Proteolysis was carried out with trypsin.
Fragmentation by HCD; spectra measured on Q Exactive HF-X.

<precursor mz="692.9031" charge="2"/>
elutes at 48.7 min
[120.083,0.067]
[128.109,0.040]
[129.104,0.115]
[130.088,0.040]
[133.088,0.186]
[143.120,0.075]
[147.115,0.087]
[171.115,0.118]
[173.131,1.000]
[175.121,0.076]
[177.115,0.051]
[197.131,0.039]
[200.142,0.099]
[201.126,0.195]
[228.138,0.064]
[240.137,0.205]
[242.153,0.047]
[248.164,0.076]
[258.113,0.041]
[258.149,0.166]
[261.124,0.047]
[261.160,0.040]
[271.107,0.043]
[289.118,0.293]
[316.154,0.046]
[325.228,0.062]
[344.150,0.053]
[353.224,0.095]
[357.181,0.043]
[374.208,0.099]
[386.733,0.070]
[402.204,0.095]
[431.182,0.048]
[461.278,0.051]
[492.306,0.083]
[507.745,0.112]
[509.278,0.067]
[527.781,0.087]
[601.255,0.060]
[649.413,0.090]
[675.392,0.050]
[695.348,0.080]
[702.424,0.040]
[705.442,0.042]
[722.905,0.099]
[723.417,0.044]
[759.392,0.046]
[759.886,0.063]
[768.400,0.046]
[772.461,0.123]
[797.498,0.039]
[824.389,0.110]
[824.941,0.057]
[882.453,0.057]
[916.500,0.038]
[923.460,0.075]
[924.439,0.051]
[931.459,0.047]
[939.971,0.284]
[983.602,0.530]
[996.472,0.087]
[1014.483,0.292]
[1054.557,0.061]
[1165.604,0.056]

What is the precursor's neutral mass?
Applying (m/z − 1.00728) × 2 yields 1383.792 Da.

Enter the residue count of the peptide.
13 amino acid residues.

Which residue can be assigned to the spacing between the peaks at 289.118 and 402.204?
The spacing comes out at 113.086. That corresponds to leucine or isoleucine (L/I), residue mass 113.084.

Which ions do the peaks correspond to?
y1 +K = 147.115, y2 +N = 261.160, y4 +TV = 461.278, y6 +QL = 702.424, y9 +PAI = 983.602, y9++ = 492.306, b3 +SSN = 289.118, b4 +L = 402.204, y1-H2O = 129.104, y1-NH3 = 130.088, y7-H2O = 797.498, b3-H2O = 271.107, a3 = 261.124, a4 = 374.208

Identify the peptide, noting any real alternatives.
1. SSNLPAIQLTVNK 0.99
Probably co-isolated: SIDDIQELNKVEADNFTK, 3+, precursor 693.69. Ions: b2 = 201.126, y2 = 248.164, b3 = 316.154, b4 = 431.182, y4 = 509.278, y6 = 695.348, y7 = 824.389, y8 = 923.460, y10 = 1165.604